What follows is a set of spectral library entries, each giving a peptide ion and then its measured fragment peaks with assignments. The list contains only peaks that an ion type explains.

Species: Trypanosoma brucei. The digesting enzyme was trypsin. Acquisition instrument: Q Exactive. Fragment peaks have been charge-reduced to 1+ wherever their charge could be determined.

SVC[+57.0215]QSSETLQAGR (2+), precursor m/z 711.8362
```
1) 102.055 : 8 [immonium E]
2) 112.088 : 6 [immonium R-NH3]
3) 133.043 : 65 [immonium C(cam)]
4) 159.113 : 61 [a2]
5) 175.119 : 64 [y1]
6) 187.108 : 10 [b2]
7) 232.141 : 16 [y2]
8) 303.178 : 15 [y3]
9) 347.137 : 14 [b3]
10) 431.235 : 36 [y4]
11) 610.274 : 23 [y11-NH3²⁺]
12) 618.791 : 14 [y11²⁺]
13) 645.364 : 34 [y6]
14) 774.404 : 10 [y7]
15) 861.446 : 72 [y8]
16) 948.482 : 100 [y9]
17) 1076.523 : 53 [y10]
18) 1236.562 : 7 [y11]
```
Assignment confidence: 0.99

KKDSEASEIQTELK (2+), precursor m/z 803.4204
```
1) 129.103 : 11 [y1-H2O]
2) 130.087 : 2 [y1-NH3]
3) 147.113 : 5 [y1]
4) 257.198 : 3 [b2]
5) 260.197 : 6 [y2]
6) 372.227 : 3 [b3]
7) 490.290 : 3 [y4]
8) 588.304 : 3 [b5]
9) 618.347 : 2 [y5]
10) 664.815 : 1 [b12-H2O²⁺]
11) 739.367 : 8 [y13²⁺]
12) 947.513 : 4 [y8]
13) 1018.532 : 5 [y9]
14) 1234.626 : 3 [y11]
15) 1346.641 : 4 [b12]
16) 1349.643 : 6 [y12]
17) 1605.835 : 100 [p]
```
Assignment confidence: 0.99

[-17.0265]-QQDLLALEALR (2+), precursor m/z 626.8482
```
1) 101.072 : 25 [immonium Q]
2) 102.056 : 8 [immonium E]
3) 158.092 : 9 [y1-NH3]
4) 175.119 : 52 [y1]
5) 240.097 : 12 [b2]
6) 288.204 : 25 [y2]
7) 355.125 : 71 [b3]
8) 440.213 : 26 [a4]
9) 468.209 : 40 [b4]
10) 488.282 : 13 [y4]
11) 601.365 : 12 [y5]
12) 672.405 : 100 [y6]
13) 747.405 : 12 [b7-H2O]
14) 785.483 : 36 [y7]
```
Assignment confidence: 0.99